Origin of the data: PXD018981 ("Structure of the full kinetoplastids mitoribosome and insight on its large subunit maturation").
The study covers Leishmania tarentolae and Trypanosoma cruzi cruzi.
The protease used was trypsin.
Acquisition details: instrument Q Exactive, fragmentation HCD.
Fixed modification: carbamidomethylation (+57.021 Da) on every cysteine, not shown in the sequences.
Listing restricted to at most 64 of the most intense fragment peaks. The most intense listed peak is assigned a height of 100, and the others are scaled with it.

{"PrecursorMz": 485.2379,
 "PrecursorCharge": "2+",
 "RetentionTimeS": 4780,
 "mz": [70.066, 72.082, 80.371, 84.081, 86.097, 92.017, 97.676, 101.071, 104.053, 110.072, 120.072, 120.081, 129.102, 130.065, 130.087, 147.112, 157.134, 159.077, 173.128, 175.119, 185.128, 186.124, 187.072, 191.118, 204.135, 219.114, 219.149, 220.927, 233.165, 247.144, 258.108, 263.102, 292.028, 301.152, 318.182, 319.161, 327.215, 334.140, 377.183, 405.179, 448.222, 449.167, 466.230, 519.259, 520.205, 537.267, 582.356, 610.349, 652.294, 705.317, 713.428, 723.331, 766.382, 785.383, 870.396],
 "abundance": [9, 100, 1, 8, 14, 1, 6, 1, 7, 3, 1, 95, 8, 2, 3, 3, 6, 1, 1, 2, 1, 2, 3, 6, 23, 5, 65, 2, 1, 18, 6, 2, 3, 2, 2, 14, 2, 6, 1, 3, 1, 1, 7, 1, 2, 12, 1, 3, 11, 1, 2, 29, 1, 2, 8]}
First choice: VFADAFDGK (99%)
PTMs: none
Molecular formula: C45H64N10O14
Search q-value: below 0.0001
From protein: Dnaj-like protein (LtaPh_3011400, A0A640KMY6)
Residues: 218-226
Protein's organism: Leishmania tarentolae
Stretches of unproven order: none
Matched peaks:
ion	m/z
V immonium	72.082
K-NH3 immonium	84.081
F immonium	120.081
y1-H2O	129.102
y1-NH3	130.087
y1	147.112
internal-AD-CO	159.077
y2-H2O	186.124
internal-AD	187.072
internal-FA-CO	191.118
y2	204.135
internal-FA	219.114
a2	219.149
b2	247.144
internal-ADA	258.108
internal-FD	263.102
y3-H2O	301.152
b3	318.182
y3	319.161
internal-FAD	334.140
internal-FADA	405.179
y4-H2O	448.222
internal-DAFD	449.167
y4	466.230
y5-H2O	519.259
y5	537.267
y6	652.294
y7-H2O	705.317
y7	723.331
y8	870.396